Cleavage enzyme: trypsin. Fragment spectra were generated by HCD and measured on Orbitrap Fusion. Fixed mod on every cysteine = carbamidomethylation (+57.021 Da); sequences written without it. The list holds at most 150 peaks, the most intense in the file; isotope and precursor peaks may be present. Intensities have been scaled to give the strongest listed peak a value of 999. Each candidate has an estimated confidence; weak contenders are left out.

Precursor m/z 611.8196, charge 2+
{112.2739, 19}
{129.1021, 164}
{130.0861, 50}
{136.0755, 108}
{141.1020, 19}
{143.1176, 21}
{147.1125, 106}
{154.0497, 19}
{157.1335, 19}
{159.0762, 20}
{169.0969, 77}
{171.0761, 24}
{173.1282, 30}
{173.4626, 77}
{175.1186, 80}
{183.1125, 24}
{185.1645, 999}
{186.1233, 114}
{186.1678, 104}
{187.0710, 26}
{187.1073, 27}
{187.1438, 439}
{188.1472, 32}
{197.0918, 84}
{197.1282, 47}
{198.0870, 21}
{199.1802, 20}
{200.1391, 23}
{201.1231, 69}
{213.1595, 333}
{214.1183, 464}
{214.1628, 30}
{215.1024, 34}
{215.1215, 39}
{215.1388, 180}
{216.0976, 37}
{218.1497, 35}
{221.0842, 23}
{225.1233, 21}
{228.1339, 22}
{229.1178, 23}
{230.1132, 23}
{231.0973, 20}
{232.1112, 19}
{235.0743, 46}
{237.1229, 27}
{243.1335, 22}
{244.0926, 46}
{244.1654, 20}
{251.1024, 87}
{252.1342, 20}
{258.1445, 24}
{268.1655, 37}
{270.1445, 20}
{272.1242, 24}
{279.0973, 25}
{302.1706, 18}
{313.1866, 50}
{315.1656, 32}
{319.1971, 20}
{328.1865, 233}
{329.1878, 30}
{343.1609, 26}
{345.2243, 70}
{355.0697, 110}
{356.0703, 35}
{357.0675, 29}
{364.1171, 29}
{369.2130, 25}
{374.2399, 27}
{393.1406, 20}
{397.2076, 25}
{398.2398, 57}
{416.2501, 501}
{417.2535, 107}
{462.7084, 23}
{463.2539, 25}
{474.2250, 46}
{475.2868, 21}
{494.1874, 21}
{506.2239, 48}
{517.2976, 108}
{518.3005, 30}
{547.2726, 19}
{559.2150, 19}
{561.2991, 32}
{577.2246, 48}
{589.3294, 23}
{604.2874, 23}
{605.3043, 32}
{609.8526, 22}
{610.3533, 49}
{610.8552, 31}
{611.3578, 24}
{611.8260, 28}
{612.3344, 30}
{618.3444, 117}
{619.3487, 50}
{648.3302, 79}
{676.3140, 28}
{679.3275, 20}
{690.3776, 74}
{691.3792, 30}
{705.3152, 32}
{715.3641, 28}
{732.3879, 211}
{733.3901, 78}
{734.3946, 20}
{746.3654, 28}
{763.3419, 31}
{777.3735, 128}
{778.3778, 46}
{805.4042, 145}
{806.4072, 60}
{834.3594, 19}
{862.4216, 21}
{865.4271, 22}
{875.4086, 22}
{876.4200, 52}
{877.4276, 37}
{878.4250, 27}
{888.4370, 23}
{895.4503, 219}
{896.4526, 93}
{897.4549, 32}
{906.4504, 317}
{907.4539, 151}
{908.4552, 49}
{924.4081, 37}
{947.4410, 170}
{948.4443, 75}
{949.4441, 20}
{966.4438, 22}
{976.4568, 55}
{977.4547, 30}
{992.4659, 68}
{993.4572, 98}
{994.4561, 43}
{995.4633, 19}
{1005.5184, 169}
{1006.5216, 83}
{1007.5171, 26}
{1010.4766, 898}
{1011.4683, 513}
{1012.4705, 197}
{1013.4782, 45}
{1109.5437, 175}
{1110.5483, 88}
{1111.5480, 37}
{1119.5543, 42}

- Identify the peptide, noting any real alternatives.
  IVDYNTTPTAK 0.99

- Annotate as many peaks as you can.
  185.1645 is a_2 | 1010.4766 is y_9 | 416.2501 is y_4 | 213.1595 is b_2 | 328.1865 is b_3 | 895.4503 is y_8 | 732.3879 is y_7 | 1109.5437 is y_10 | 129.1021 is y_1-H2O | 618.3444 is y_6 | 136.0755 is imm Y | 517.2976 is y_5 | 417.2535 is y_4 M+1 | 147.1125 is y_1 | 186.1678 is a_2 M+1 | 993.4572 is y_9-NH3 | 896.4526 is y_8 M+1 | 1110.5483 is y_10 M+1 | 251.1024 is int DY-CO | 733.3901 is y_7 M+1 | 201.1231 is y_2-NH3 | 992.4659 is y_9-H2O | 398.2398 is y_4-H2O | 619.3487 is y_6 M+1 | 130.0861 is y_1-NH3 | 994.4561 is y_9-NH3 M+1 | 216.0976 is int NT | 1111.5480 is y_10 M+2 | 218.1497 is y_2 | 215.1024 is int VD | 897.4549 is y_8 M+2 | 214.1628 is b_2 M+1 | 329.1878 is b_3 M+1 | 518.3005 is y_5 M+1 | 715.3641 is y_7-NH3 | 187.1073 is int VD-CO | 279.0973 is int DY | 200.1391 is y_2-H2O | 198.0870 is int NT-H2O | 494.1874 is int DYNT | 734.3946 is y_7 M+2 | 252.1342 is int PTA-H2O | 319.1971 is y_3 | 393.1406 is int DYN | 270.1445 is int PTA | 995.4633 is y_9-NH3 M+2 | 302.1706 is y_3-NH3

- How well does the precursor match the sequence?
  By calculation the m/z is 611.8193, which means an error of +0.4 ppm.